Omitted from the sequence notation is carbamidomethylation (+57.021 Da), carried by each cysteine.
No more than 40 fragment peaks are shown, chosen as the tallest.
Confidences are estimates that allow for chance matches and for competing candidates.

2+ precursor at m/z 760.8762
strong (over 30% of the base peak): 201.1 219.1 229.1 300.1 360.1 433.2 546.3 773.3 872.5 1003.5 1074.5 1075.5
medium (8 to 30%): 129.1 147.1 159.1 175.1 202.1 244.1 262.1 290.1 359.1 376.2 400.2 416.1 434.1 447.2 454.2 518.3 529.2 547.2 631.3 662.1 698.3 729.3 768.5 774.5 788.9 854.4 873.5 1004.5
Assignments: 147.1 [y1], 262.1 [y2], 376.2 [y3], 433.2 [y4], 546.3 [y5], 773.3 [y7], 872.5 [y8], 1003.5 [y9], 1074.5 [y10], 229.1 [b2], 300.1 [b3], 447.2 [b4], 518.3 [b5], 129.1 [y1-H2O], 244.1 [y2-H2O], 359.1 [y3-NH3], 416.1 [y4-NH3], 529.2 [y5-NH3], 854.4 [y8-H2O], 631.3 [b6-H2O], 201.1 [a2], 434.1 [y4 M+1], 547.2 [y5 M+1], 774.5 [y7 M+1], 873.5 [y8 M+1], 1004.5 [y9 M+1], 1075.5 [y10 M+1]
Proposed peptides:
- DLAM(+15.99)AMVNILGNDK, 0.99
Mods: oxidation on M4
Theoretical neutral mass: 1519.7375 Da
Share of listed intensity explained: 79%
Backbone bonds with an ion: 11 of 13
Protein match: UDP-glucose 4-epimerase (Tery_4630, Q10VX2)
Position in protein: 186-199
Neutral mass: 1519.738 Da
Residues the ladder does not order: D1-L2, N8-I9

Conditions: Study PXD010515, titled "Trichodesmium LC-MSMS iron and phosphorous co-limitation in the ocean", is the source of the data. The sample material stems from Trichodesmium erythraeum IMS101. Sample details: strain: IMS101. Cleaved with trypsin. Acquisition was done on Orbitrap Fusion. Fragment m/z values are accurate only to about 0.5.